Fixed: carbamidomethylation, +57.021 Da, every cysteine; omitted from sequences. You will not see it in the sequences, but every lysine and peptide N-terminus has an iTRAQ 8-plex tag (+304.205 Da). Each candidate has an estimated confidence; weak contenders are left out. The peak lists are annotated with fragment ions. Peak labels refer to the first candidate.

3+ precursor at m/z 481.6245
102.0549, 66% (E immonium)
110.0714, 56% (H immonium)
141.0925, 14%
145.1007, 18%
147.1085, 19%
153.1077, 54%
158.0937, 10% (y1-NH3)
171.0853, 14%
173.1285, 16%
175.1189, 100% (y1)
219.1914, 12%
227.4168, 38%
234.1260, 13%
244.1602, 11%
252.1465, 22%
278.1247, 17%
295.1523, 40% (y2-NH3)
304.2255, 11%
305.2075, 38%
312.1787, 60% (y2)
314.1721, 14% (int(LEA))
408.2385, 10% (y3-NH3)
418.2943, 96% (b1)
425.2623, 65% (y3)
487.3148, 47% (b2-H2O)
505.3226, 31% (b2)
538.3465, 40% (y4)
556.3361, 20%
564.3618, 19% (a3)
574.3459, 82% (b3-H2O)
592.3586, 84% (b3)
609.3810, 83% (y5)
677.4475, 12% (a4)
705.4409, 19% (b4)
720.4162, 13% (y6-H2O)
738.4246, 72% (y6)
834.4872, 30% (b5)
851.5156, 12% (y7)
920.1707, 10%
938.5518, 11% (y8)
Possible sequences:
#1 LSSLEALLHR 0.99
Mods: only the fixed ones | Formula: C57[13C]7H111N18[15N]O18 | Calculated mass: 1441.8560 Da | Backbone bonds with an ion: 9 of 9 | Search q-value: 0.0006 | Residues whose order the peaks leave open: none

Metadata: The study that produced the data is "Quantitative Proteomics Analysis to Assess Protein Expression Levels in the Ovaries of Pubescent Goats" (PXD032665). Source species: Capra hircus. The sample: strain: Anhui white goat; material: ovary; itraq mix: prepubertal and pubertal ovaries. Enzyme: trypsin. Instrument: Q Exactive HF.